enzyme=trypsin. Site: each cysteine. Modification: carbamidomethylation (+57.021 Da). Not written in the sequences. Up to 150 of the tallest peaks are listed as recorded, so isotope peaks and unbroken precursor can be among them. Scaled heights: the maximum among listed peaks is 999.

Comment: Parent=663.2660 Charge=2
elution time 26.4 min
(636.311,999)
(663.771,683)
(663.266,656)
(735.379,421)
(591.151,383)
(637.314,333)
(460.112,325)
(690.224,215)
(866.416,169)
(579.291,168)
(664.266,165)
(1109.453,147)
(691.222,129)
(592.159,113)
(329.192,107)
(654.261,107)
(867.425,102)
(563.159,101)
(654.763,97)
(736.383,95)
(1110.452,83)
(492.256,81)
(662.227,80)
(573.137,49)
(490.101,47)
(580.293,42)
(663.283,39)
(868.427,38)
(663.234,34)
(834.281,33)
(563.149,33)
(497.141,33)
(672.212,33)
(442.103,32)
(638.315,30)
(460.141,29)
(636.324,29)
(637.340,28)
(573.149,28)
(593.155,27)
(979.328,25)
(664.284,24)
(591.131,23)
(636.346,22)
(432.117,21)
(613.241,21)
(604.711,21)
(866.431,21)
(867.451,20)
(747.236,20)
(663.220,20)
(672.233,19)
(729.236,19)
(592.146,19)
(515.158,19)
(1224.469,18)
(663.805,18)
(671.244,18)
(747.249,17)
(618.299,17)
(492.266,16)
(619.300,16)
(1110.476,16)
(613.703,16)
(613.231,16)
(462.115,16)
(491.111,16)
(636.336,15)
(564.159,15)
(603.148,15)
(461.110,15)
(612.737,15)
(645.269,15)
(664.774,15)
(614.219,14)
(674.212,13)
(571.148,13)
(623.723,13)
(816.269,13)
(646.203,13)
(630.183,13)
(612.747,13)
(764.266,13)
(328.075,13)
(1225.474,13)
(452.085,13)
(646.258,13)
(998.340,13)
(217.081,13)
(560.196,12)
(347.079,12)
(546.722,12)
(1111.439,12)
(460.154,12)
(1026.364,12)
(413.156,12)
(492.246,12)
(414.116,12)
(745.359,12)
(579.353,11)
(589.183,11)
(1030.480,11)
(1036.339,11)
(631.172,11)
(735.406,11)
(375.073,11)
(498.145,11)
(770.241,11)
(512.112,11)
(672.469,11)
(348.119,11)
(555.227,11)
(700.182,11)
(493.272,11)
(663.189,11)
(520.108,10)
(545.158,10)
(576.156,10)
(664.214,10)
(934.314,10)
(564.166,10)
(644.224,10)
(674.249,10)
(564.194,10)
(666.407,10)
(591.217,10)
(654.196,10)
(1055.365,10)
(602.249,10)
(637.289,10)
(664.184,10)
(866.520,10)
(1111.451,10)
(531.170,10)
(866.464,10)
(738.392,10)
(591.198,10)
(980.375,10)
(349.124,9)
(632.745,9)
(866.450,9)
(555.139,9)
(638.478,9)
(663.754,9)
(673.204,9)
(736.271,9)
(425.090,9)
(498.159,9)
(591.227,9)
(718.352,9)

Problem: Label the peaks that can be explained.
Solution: y(6) = 636.311, p²⁺ iso1 = 663.771, p²⁺ = 663.266, y(7) = 735.379, b(4) = 591.151, b(3) = 460.112, b(5) = 690.224, y(8) = 866.416, y(5) = 579.291, y(9) = 1109.453, b(5) iso1 = 691.222, y(3) = 329.192, p-H2O²⁺ = 654.261, a(4) = 563.159, p-H2O²⁺ iso1 = 654.763, y(7) iso1 = 736.383, y(9) iso1 = 1110.452, y(4) = 492.256, a(5) = 662.227, b(4)-H2O = 573.137, internal-DY[Phospho]M = 490.101, y(5) iso1 = 580.293, a(5) iso1 = 663.234, b(7) = 834.281, b(5)-H2O = 672.212, b(3)-H2O = 442.103, b(8)-H2O = 979.328, a(3) = 432.117, y(10)²⁺ iso1 = 613.241, b(6) = 747.236, b(6)-H2O = 729.236, y(10) = 1224.469, y(6)-H2O = 618.299, a(4) iso1 = 564.159, y(10)²⁺ = 612.737, b(7)-H2O = 816.269, y(10) iso1 = 1225.474, b(2) = 217.081, y(9)-NH3²⁺ = 546.722, b(9)-H2O = 1036.339, y(9)²⁺ = 555.227, a(4) iso1 = 564.166, y(9) iso2 = 1111.451, internal-Y[Phospho]MVG = 531.170, y(7)-NH3 = 718.352

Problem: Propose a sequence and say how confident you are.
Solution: TDY[Phospho]MVGSYGPR, near certain